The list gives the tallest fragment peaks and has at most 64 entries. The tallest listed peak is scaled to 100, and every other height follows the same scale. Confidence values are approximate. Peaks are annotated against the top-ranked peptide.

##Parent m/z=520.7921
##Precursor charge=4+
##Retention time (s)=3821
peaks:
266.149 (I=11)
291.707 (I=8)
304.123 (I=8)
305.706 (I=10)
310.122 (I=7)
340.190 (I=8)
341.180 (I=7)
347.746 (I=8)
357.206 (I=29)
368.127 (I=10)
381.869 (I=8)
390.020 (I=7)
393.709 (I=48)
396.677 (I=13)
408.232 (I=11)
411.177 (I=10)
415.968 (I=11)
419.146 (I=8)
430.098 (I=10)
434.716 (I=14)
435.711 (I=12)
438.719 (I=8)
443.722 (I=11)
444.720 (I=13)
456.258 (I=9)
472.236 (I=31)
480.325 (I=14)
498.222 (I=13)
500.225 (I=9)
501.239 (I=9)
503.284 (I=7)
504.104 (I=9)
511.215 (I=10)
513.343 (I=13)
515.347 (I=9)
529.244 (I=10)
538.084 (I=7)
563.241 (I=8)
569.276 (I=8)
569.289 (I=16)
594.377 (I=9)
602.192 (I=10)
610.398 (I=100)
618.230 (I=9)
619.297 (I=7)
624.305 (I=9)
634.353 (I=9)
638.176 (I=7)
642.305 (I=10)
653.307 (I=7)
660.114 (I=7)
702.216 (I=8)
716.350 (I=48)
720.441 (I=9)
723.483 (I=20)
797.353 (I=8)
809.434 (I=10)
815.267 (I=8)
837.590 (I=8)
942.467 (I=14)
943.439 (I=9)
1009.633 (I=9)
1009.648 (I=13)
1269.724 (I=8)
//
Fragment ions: 513.343 is y4 | 610.398 is y5 +P | 305.706 is y5(2+) | 723.483 is y6 +L | 357.206 is b3 +KDI | 472.236 is b4 +D | 569.289 is b5 +P | 716.350 is b6 +F | 340.190 is b3-NH3 | 480.325 is internal-LPLR
Top candidate: KDIDPFPQMATLLPLRPK
Match confidence: fairly confident, 90%
Alternatives: none found
Theoretical neutral mass: 2079.1551 Da
Bond coverage: 7 of 17
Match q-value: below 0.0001
Measured neutral mass: 2079.139 Da
Residues whose order the peaks leave open: K1-I3, P7-L12, L15-K18

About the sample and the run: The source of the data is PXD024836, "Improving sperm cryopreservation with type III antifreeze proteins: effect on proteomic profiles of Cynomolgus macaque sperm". Recorded for this sample: organism: Macaca fascicularis; material: sperm. Digest: trypsin. MS used: timsTOF Pro.